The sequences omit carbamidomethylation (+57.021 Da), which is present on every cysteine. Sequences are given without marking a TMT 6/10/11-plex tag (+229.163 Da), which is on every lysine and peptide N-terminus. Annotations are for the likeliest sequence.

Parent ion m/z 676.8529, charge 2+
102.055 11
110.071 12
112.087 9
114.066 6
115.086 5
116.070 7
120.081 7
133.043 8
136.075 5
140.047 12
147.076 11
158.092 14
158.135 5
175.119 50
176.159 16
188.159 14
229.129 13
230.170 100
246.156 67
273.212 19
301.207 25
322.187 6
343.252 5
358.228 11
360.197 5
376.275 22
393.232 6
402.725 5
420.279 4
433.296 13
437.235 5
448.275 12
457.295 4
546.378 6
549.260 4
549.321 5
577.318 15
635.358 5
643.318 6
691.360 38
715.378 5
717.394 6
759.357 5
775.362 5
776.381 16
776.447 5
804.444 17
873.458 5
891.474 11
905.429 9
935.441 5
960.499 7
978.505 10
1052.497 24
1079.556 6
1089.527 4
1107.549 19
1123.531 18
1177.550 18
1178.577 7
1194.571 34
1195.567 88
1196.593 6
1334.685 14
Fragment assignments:
  102.055 Imm-E
  112.087 Imm-R-NH3
  120.081 Imm-F
  158.092 y1-NH3
  175.119 y1
  229.129 y2-NH3
  230.170 tag ion
  246.156 y2
  273.212 a1
  301.207 b1
  420.279 a2
  448.275 b2
  549.260 y5
  549.321 a3
  577.318 b3
  691.360 b4
  759.357 y7-NH3
  776.381 y7
  776.447 a5
  804.444 b5
  873.458 b6-H2O
  891.474 b6
  905.429 y8
  960.499 b7-H2O
  978.505 b7
  1052.497 y9
  1079.556 a8
  1107.549 b8
  1178.577 b9
Peptide: AFENLSSEAR - secure
Precursor error: -1.7 ppm | Matched intensity: 57% | Bond coverage: 9 of 9 | Source protein: Bifunctional peptidase and (3S)-lysyl hydroxylase JMJD7 (NEMVEDRAFT_v1g162331, A7RT05)

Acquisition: The sample under study is from Nematostella vectensis. Recorded for this sample: material: decellularized mesoglea (extracellular matrix). The protease here was trypsin. Which instrument? Q Exactive.